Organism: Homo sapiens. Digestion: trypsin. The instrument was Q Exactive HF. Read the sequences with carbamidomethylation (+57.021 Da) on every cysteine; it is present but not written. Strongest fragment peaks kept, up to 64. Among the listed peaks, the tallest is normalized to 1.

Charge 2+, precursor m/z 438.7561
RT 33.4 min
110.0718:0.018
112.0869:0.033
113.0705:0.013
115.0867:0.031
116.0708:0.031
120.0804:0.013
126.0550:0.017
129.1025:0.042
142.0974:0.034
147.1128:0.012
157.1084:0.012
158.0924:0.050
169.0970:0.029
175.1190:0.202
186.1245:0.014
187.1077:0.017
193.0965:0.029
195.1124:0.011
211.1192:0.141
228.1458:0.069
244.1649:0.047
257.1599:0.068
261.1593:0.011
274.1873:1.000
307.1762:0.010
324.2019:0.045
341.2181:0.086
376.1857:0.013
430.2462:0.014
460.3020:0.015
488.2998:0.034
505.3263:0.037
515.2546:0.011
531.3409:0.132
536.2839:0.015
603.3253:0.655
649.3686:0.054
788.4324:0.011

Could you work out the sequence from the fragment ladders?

The precursor m/z of 438.7561 at charge 2+ translates to a neutral mass of 875.498 Da.

y-ion series, C-terminus onward, starting at 19.018 (water plus a proton):
y1 175.1190: +156.1012 = R
y2 274.1873: +99.0683 = V
y4 536.2839: +262.0966 = a gap that could be D + F, or M + M
y5 649.3686: +113.0847 = L/I
From the final y ion to the whole peptide (MH+): 227.14 = a gap that could be A + R, or L/I + N, or Q + V

Starting from a proton (1.007), the b series reads from the N-terminus:
b2 228.1458: +227.1385 = a gap that could be A + R, or L/I + N, or Q + V
b4 488.2998: +260.1540 = a gap that could be F + L/I
b5 603.3253: +115.0255 = D
Remainder from the last b ion to MH+ minus water: 255.17 = a gap that could be R + V

Across the two ladders, b 488.2998 to the complement of y 536.2839: 147.07 = F

These singly charged ions give only part of the sequence: <227.1385>LFDVR. Read L as L or I.

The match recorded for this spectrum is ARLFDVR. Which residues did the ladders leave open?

227.1385: AR, 227.138 by calculation
Calculated mass 875.498 Da; observed 875.498 Da.

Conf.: near certain
Peak annotations: 112.0869 is imm R-NH3, 120.0804 is imm F, 157.1084 is y1-H2O, 158.0924 is y1-NH3, 175.1190 is y1, 211.1192 is b2-NH3, 228.1458 is b2, 257.1599 is y2-NH3, 261.1593 is internal LF, 274.1873 is y2, 324.2019 is b3-NH3, 376.1857 is internal LFD, 430.2462 is prec-NH3^2+, 460.3020 is a4, 488.2998 is b4, 536.2839 is y4, 603.3253 is b5, 649.3686 is y5